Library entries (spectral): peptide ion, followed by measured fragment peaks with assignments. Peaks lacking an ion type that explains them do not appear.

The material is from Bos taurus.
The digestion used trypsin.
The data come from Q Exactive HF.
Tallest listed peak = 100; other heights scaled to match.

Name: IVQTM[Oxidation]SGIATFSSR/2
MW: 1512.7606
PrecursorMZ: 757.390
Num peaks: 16
185.1648 72 a2
213.1598 40 b2
228.1353 33 int(VQ)
230.1130 22 int(QT)
341.2169 24 b3
349.1839 27 y3
496.2504 27 y4
597.3002 55 y5
642.3102 66 y12-H2O++
668.3393 100 y6
838.4452 55 y8
925.4757 90 y9
1008.5181 32 y10-CH4SO
1072.5193 30 y10
1109.5662 40 y11-CH4SO
1173.5693 46 y11
Est. probability: 99%

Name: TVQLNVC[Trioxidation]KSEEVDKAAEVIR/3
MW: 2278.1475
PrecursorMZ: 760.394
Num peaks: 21
173.1286 100 a2
175.1189 23 y1
201.1230 43 b2
228.1346 34 int(VQ)
329.1826 43 b3
451.2607 25 y8++
500.7915 28 y9++
565.3137 44 y10++
587.3553 31 y5
658.3851 40 y6
673.3472 61 y12++
737.3990 31 y13++
786.4830 31 y7
812.8960 19 y14++
813.4002 23 y14++ 13C
901.5109 30 y8
919.4498 18 y16++
919.9440 24 y16++ 13C
975.9919 38 y17++
1031.5114 23 y18-NH3++
1345.7037 27 y12
Est. probability: 90%